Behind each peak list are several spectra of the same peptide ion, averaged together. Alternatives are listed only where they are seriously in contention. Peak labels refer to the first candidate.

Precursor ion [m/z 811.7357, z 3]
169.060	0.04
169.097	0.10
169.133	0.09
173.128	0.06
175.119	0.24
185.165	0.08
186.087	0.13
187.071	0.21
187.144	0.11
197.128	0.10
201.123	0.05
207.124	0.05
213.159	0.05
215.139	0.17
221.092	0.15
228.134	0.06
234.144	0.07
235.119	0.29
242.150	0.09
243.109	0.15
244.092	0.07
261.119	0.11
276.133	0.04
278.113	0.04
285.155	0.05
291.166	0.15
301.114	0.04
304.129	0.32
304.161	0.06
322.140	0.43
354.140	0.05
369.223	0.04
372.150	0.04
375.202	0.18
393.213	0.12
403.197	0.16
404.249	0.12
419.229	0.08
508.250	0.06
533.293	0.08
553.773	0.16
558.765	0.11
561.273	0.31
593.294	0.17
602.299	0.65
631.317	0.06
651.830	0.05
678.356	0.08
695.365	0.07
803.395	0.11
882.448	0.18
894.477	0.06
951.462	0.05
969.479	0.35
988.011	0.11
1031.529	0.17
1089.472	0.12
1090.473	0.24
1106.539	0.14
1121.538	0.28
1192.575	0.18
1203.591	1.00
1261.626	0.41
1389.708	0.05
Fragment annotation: 234.144 y2 | 291.166 y3 | 404.249 y4 | 533.293 y5 | 1261.626 y12 | 631.317 y12++ | 695.365 y13++ | 988.011 y19++ | 1031.529 y20++ | 187.071 b2 | 244.092 b3 | 372.150 b4 | 169.060 b2-H2O | 354.140 b4-H2O
Peptide candidates:
#1 ADGQSGMNLGLKPSTNDTIEIGSK (prob. 0.90)
Modified residues: none | Cleavages seen: 10 of 23 | Protein's organism: Escherichia coli | Order not fixed by the main ion series: A1-D2, G6-L11, P13-I19, S23-K24

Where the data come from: The origin of the sample is Escherichia coli. Fragmentation = HCD.